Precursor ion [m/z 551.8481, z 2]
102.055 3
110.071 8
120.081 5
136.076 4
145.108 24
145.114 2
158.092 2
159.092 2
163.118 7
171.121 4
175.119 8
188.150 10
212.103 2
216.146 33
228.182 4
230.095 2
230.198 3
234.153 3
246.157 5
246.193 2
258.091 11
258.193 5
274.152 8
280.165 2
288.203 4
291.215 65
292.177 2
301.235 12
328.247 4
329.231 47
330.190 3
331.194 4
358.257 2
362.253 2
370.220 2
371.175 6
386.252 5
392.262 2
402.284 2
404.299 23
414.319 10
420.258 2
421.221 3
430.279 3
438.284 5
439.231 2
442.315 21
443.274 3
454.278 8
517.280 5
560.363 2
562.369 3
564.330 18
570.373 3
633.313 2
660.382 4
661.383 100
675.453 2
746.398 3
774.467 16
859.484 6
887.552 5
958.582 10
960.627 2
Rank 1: (itraq4)-AILPC(cam)IK(itraq4) (tentative); (itraq4)-AIIPC(cam)IK(itraq4) (tentative)
The I/L forms fit the peaks equally well.
Observed mass: 1101.682 Da
Identified fragments (best match): 145.108 is intact tag, 188.150 is a1, 216.146 is b1, 230.095 is int. PC(cam)-CO, 258.091 is int. PC(cam), 291.215 is y1, 301.235 is a2, 329.231 is b2, 331.194 is y4^2, 371.175 is int. LPC(cam), 404.299 is y2, 414.319 is a3, 442.315 is b3, 564.330 is y3, 661.383 is y4, 774.467 is y5, 887.552 is y6

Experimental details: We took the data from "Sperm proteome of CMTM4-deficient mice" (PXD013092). The sample was sourced from Mus musculus. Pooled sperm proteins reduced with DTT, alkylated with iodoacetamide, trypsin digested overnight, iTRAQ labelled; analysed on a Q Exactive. Sample conditions: material: sperm; itraq mix: Cmtm4 knockout and wild type. enzyme=trypsin. For these measurements the instrument was Q Exactive.